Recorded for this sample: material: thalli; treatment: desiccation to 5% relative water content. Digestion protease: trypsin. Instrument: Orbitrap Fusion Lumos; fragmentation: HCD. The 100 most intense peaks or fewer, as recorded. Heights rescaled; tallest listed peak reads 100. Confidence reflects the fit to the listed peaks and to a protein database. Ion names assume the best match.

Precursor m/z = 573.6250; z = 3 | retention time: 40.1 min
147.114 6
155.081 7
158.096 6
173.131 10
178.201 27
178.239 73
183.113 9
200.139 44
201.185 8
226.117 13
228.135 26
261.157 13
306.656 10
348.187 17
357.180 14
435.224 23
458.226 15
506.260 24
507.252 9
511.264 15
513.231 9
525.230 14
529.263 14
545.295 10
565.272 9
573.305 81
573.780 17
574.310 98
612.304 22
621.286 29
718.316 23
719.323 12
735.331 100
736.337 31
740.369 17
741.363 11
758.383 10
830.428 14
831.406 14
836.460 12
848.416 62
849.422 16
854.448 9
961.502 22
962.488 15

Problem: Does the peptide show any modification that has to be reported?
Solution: No modification to report.

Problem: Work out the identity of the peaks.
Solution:
- 147.114: y1
- 261.157: y2
- 348.187: y3
- 435.224: y4
- 506.260: y5
- 621.286: y6
- 735.331: y7
- 848.416: y8
- 961.502: y9
- 228.135: b2
- 357.180: b3
- 458.226: b4
- 529.263: b5
- 758.383: b7
- 718.316: y7-NH3
- 612.304: b6-H2O
- 740.369: b7-H2O
- 200.139: a2
- 719.323: y7-NH3 M+1
- 736.337: y7 M+1
- 849.422: y8 M+1

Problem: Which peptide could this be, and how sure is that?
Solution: NLETATQLLNDASSNK
Chance of being right: 0.99
Close rivals: none

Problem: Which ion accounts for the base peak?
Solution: m/z 735.331 = y7; the last 7 residues (NDASSNK), charge 1+.

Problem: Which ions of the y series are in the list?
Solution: y1, y2, y3, y4, y5, y6, y7, y8 and y9.